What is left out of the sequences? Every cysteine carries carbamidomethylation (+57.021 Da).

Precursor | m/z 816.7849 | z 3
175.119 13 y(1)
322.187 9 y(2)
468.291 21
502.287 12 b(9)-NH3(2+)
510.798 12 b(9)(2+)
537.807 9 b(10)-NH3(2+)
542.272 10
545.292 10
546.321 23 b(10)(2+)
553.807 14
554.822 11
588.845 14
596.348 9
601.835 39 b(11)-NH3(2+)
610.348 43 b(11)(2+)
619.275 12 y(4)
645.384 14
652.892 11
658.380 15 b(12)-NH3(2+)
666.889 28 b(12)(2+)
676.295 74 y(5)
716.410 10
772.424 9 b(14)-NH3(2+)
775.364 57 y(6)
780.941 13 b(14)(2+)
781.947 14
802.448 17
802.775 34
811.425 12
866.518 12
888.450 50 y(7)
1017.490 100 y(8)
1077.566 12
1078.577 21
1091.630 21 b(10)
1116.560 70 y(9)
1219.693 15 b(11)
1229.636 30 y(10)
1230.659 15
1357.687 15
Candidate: [Carbamyl]-LPTRPGLNKAQLVEIVGCHFR - high, 99%
Modifications: carbamylation on the N-terminus | Formula: C108H178N34O29S | Theoretical neutral mass: 2447.3220 Da | Error: +4.4 ppm | Source protein: Histone deacetylase complex subunit SAP30 (SAP30, O75446) | Order not shown by the fragments: L1-K9, C18-H19

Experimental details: The sample is from Homo sapiens. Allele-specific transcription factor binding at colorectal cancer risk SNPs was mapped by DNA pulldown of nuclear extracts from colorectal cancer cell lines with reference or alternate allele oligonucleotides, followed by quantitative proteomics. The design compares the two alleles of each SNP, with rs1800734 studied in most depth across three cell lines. Sample conditions: strain: LoVo. The peptides come from proteins digested with trypsin. The experiment used HCD for fragmentation.